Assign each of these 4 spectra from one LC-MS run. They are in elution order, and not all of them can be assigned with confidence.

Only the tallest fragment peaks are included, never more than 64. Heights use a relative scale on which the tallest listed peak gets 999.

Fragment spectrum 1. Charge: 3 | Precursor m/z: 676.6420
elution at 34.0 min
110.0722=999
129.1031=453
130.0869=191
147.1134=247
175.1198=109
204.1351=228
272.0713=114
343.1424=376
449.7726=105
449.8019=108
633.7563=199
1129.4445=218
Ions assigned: y1 147.11, y2 204.14, b2 272.07, b9 1129.44, b10 2+ 633.76, y1-H2O 129.10, y1-NH3 130.09, imm H 110.07
Match: C[Pyro-carbamidomethyl]QEPC[Carbamidomethyl]RDTVHIQDTTGK (40%)

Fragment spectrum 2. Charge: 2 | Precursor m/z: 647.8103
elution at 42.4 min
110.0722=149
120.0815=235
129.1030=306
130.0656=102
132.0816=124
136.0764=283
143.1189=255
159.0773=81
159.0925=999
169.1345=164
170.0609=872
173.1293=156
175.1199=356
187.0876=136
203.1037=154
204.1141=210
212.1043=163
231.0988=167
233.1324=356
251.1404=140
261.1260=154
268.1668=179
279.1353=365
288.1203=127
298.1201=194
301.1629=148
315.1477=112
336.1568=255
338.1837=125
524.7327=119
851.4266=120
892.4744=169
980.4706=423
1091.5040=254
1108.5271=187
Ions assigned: y1 175.12, y2 338.18, y6 851.43, y7 980.47, y8 1108.53, b2 315.15, y8-NH3 1091.50, b2-NH3 298.12, imm Y 136.08, imm W 159.09
Match: WQEE[Carbamidomethyl]VEVYR (40%); or WQEEVE[Carbamidomethyl]VYR (30%)
The peaks do not settle the modification site.

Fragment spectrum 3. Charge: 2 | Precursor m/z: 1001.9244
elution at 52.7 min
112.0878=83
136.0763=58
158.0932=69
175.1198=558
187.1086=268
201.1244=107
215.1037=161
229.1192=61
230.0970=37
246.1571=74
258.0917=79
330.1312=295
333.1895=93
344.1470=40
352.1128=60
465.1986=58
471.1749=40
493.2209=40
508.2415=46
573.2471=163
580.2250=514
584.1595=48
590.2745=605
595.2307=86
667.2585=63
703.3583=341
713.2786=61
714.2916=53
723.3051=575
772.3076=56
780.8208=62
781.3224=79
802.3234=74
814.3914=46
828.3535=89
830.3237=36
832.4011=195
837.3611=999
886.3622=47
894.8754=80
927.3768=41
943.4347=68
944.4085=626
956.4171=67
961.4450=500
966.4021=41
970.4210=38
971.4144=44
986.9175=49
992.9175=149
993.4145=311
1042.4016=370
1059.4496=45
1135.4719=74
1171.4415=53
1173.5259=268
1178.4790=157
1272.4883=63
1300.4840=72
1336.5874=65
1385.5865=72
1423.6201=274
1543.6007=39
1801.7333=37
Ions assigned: y1 175.12, y2 246.16, y3 333.19, y4 493.22, y5 590.27, y6 703.36, y7 832.40, y8 961.45, y10 1173.53, y11 1336.59, y12 1423.62, y15 2+ 894.88, y16 2+ 944.41, b2 215.10, b3 352.11, b4 465.20, b5 580.23, b6 667.26, b7 830.32, b8 927.38, b9 1042.40, b10 1171.44, b11 1300.48, y1-NH3 158.09, y5-NH3 573.25, y7-H2O 814.39, y8-H2O 943.43, y9-NH3 1059.45, y15-NH3 2+ 886.36, a2 187.11, a7 802.32, a11 1272.49, p-H2O 2+ 992.92, p-NH3 2+ 993.41, internal ID-CO 201.12, internal ID 229.12, internal PC[Carbamidomethyl]-CO 230.10, internal PC[Carbamidomethyl] 258.09, internal PDEE 471.17, imm R-NH3 112.09, imm Y 136.08
Match: DVDIDSYPDEELPC[Carbamidomethyl]SAR + a sodium ion in place of a proton (+21.982 Da) (site open) (90%)
Protein match: Thrombospondin-4 (THBS4, F7E0P3)

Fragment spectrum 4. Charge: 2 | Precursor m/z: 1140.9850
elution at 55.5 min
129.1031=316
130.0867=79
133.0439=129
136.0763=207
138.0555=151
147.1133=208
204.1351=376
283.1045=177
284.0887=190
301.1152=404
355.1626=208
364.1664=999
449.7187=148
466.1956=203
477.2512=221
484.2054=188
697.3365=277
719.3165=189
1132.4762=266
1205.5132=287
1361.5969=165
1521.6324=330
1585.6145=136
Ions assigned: y1 147.11, y2 204.14, y3 364.17, y4 477.25, y6 697.34, y11 1205.51, y13 1361.60, y14 1521.63, b3 301.12, y1-H2O 129.10, y1-NH3 130.09, b3-H2O 283.10, b3-NH3 284.09, b5-NH3 484.21, p-NH3 2+ 1132.48, imm C(cam) 133.04, imm Y 136.08
Match: QGDVTC[Carbamidomethyl]VC[Carbamidomethyl]GVGWAGDGYIC[Carbamidomethyl]GK, carrying a sodium ion in place of a proton (+21.982 Da) at an undetermined site (40%)

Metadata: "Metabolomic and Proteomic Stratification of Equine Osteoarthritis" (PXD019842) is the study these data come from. Sampled organism(s): Equus caballus. Synovial fluid from horses with varying osteoarthritis severity was analysed by label-free proteomics, both native and after ProteoMiner depletion. The study aims to find protein markers that stratify osteoarthritis severity. Synovial fluid treated with hyaluronidase and filtered; native or ProteoMiner-depleted; trypsin (plus Lys-C for depleted) digestion; nanoLC Q Exactive, 60, 90 or 120 min gradients. Sample details: material: synovial fluid; extract: ProteoMiner depleted. Proteolysis: trypsin. Note that the instrument was Q Exactive.